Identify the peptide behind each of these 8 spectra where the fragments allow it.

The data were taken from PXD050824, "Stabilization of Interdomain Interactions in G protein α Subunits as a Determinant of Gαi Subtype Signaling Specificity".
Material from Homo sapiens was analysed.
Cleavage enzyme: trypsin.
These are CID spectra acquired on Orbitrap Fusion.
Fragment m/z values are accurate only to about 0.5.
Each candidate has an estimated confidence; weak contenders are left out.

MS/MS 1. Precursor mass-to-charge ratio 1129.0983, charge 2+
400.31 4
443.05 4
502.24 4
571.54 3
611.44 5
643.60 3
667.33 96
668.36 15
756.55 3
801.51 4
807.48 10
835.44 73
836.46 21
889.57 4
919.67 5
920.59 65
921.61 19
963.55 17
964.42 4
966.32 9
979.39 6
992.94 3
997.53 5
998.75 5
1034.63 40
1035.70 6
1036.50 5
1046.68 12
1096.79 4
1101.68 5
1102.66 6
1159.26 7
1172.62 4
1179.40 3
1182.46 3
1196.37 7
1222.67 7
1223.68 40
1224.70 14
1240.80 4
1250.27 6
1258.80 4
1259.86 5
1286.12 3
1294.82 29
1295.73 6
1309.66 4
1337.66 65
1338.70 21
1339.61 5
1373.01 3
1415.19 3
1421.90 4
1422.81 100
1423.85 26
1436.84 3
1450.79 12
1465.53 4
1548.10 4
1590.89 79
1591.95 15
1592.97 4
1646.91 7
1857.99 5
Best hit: [TMT6plex]-AVPNPVINPYQPAPPSGYF, probability 90%
Ions assigned: 400.31 -> b2, 611.44 -> b4, 667.33 -> y6, 668.36 -> y6 13C, 807.48 -> b6, 835.44 -> y8, 836.46 -> y8 13C, 920.59 -> b7, 921.61 -> b7 13C, 963.55 -> y9, 964.42 -> y9 13C, 1034.63 -> b8, 1035.70 -> b8 13C, 1223.68 -> y11, 1224.70 -> y11 13C, 1294.82 -> b10, 1295.73 -> b10 13C, 1337.66 -> y12, 1338.70 -> y12 13C, 1422.81 -> b11, 1423.85 -> b11 13C, 1450.79 -> y13, 1590.89 -> b13, 1591.95 -> b13 13C, 1646.91 -> y15, 1857.99 -> y17

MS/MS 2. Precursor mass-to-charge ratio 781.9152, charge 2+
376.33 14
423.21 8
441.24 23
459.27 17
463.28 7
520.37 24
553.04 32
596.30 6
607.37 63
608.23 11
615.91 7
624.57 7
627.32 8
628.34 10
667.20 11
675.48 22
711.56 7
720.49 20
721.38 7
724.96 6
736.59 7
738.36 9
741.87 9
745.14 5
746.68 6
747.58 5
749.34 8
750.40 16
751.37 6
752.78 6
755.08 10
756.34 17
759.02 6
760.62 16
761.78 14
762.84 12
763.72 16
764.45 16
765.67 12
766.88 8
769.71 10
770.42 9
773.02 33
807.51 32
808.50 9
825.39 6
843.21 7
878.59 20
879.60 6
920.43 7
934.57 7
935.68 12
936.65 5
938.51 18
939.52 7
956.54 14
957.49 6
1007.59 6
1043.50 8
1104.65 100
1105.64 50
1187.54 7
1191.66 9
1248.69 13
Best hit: GGVTGSPEASISGSK[TMT6plex], probability 99%
Ions assigned: 376.33 -> y1, 441.24 -> b6-H2O, 459.27 -> b6, 463.28 -> y2, 520.37 -> y3, 553.04 -> y9^2, 596.30 -> y10^2, 607.37 -> y4, 608.23 -> y4 13C, 615.91 -> y11-H2O^2, 675.48 -> y12^2, 720.49 -> y5, 721.38 -> y5 13C, 724.96 -> y13^2, 738.36 -> b9-H2O, 756.34 -> b9, 773.02 -> prec-H2O^2, 807.51 -> y6, 808.50 -> y6 13C, 825.39 -> b10-H2O, 878.59 -> y7, 879.60 -> y7 13C, 938.51 -> b11-H2O, 956.54 -> b11, 957.49 -> b11 13C, 1007.59 -> y8, 1043.50 -> b12, 1104.65 -> y9, 1105.64 -> y9 13C, 1187.54 -> b14, 1191.66 -> y10, 1248.69 -> y11

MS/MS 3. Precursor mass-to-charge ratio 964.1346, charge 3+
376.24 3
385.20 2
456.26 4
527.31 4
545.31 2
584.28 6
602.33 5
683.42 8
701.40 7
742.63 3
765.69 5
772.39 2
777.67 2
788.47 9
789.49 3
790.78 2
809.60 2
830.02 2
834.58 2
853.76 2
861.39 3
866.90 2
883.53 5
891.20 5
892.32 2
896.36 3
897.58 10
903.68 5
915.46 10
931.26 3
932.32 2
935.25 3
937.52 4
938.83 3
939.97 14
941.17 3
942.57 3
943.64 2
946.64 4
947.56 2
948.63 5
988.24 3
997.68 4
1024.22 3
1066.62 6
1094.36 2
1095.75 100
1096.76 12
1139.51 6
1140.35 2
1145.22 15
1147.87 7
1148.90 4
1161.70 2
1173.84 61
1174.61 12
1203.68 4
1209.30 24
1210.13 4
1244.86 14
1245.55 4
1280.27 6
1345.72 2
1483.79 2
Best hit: SIMAAAGVPVVEGYHGEDQSDQC[Carbamidomethyl]LK[TMT6plex], probability 99%
Ions assigned: 376.24 -> y1, 385.20 -> b4-H2O, 456.26 -> b5-H2O, 527.31 -> b6-H2O, 545.31 -> b6, 584.28 -> b7-H2O, 602.33 -> b7, 683.42 -> b8-H2O, 701.40 -> b8, 897.58 -> b10, 997.68 -> y15^2, 1095.75 -> y17^2, 1145.22 -> y18^2, 1173.84 -> y19^2, 1209.30 -> y20^2, 1244.86 -> y21^2, 1280.27 -> y22^2

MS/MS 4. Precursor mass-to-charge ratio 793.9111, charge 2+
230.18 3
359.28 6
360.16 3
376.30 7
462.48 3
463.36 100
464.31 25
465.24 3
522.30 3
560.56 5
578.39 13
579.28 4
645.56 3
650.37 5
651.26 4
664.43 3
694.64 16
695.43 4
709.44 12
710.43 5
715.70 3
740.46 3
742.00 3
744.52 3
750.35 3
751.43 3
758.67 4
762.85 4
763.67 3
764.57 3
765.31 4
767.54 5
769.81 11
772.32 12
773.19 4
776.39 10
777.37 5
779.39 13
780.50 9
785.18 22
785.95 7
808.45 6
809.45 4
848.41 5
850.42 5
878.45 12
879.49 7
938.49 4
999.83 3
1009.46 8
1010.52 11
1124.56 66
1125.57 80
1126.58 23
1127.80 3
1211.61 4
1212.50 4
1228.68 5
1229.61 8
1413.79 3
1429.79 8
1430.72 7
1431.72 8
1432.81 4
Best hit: [TMT6plex]-EYQEVMN[Deamidated]SK[TMT6plex], probability 99%
Ions assigned: 376.30 -> y1, 463.36 -> y2, 464.31 -> y2 13C, 522.30 -> b2, 578.39 -> y3, 579.28 -> y3 13C, 650.37 -> b3, 709.44 -> y4, 710.43 -> y4 13C, 779.39 -> b4, 785.18 -> prec-H2O^2, 808.45 -> y5, 809.45 -> y5 13C, 878.45 -> b5, 879.49 -> b5 13C, 1009.46 -> b6, 1124.56 -> b7, 1228.68 -> y8

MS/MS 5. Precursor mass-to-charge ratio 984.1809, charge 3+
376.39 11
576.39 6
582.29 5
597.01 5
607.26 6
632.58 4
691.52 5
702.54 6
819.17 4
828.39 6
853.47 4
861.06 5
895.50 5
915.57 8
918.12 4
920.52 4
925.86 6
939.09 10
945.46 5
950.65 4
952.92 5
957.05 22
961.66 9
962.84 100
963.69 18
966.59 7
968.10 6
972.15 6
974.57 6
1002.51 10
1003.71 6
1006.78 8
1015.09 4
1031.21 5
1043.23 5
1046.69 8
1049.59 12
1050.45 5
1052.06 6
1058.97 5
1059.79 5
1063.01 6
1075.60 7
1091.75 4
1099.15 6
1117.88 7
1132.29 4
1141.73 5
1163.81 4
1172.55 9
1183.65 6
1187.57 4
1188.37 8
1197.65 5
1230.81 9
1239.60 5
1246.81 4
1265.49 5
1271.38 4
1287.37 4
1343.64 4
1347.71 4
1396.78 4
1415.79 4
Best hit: [TMT6plex]-DM[Oxidation]DLTEVITGTLWNLSSHDSIK[TMT6plex] picked at isotope +1, probability 98%
Ions assigned: 376.39 -> y1, 576.39 -> y3, 607.26 -> b3, 691.52 -> y4, 861.06 -> b13^2, 915.57 -> y6, 918.12 -> b14^2, 974.57 -> b15^2, 1002.51 -> y7, 1049.59 -> b7, 1050.45 -> b7 13C, 1172.55 -> y19^2, 1187.57 -> b19^2, 1415.79 -> y10

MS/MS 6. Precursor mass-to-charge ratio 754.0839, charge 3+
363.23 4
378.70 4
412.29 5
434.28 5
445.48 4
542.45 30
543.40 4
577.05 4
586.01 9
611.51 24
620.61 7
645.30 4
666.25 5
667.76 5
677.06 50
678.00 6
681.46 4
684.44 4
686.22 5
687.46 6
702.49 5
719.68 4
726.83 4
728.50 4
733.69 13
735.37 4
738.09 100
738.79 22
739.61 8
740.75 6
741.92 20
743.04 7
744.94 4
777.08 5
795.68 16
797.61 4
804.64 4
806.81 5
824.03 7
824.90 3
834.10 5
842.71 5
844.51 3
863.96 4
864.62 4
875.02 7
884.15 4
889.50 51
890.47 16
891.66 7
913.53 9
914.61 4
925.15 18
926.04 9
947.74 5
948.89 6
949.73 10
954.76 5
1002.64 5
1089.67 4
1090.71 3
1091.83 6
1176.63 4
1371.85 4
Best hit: [TMT6plex]-VQVQASQLSSLPQMVASTR picked at isotope +1, probability 99%
Ions assigned: 363.23 -> y3, 434.28 -> y4, 542.45 -> b8^2, 586.01 -> b9^2, 645.30 -> y12^2, 677.06 -> b11-H2O^2, 684.44 -> b4, 863.96 -> b14^2, 889.50 -> y8, 890.47 -> y8 13C, 913.53 -> b15^2, 1002.64 -> y9, 1089.67 -> y10, 1090.71 -> y10 13C, 1176.63 -> y11

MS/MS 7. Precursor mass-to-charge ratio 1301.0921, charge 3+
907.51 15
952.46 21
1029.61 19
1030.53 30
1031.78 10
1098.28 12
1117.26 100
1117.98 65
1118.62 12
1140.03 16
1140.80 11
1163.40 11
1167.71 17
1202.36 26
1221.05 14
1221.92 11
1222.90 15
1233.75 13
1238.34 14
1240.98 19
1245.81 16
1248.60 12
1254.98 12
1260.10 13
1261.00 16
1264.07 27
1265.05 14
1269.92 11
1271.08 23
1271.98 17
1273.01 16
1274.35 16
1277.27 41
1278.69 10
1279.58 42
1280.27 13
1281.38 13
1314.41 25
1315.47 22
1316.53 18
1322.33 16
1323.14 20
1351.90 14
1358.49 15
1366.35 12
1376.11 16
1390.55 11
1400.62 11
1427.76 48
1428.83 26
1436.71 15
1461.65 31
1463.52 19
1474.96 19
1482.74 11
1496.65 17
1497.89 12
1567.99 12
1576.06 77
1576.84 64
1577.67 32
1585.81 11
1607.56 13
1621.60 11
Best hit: [TMT6plex]-EPVRAPAVAVAPTPVQPPIIVAPVATVPAMPQEK[TMT6plex] picked at isotope +2, probability 30%; else other, probability 70%
Ions assigned: 1029.61 -> y7, 1117.26 -> b20^2, 1202.36 -> b22^2, 1390.55 -> y25^2, 1496.65 -> y12, 1567.99 -> y13 or b14-H2O, 1585.81 -> b14 or b30^2

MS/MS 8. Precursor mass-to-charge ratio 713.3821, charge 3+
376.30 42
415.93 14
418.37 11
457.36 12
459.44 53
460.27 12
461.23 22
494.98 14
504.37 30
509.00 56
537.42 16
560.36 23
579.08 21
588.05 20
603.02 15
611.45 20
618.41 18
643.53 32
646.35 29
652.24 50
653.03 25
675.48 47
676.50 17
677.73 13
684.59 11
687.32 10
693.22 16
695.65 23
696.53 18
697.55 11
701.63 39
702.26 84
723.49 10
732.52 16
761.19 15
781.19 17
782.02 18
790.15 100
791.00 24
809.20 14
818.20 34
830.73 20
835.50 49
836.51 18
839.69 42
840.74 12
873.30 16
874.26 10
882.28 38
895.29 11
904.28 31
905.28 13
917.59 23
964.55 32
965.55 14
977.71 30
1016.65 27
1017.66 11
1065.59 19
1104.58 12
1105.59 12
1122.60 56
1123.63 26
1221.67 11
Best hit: SPFEVK[TMT6plex]VGTEC[Carbamidomethyl]GNQK[TMT6plex], probability 99%
Ions assigned: 376.30 -> y1, 418.37 -> y5^2, 459.44 -> b6^2, 461.23 -> b4, 504.37 -> y2, 509.00 -> b7^2, 537.42 -> b8^2, 560.36 -> b5, 579.08 -> b9-H2O^2, 588.05 -> b9^2, 611.45 -> y9^2, 618.41 -> y3, 643.53 -> b10-H2O^2, 652.24 -> y13^3 or b10^2, 675.48 -> y4, 676.50 -> y4 13C, 723.49 -> b11-H2O^2, 732.52 -> b11^2, 761.19 -> b12^2, 790.15 -> y10^2, 818.20 -> b13^2, 835.50 -> y5, 836.51 -> y5 13C, 839.69 -> y11^2, 882.28 -> b14^2, 904.28 -> y12^2, 917.59 -> b6, 964.55 -> y6, 965.55 -> y6 13C, 977.71 -> y13^2, 1016.65 -> b7, 1017.66 -> b7 13C, 1065.59 -> y7, 1104.58 -> y8-H2O, 1122.60 -> y8, 1123.63 -> y8 13C, 1221.67 -> y9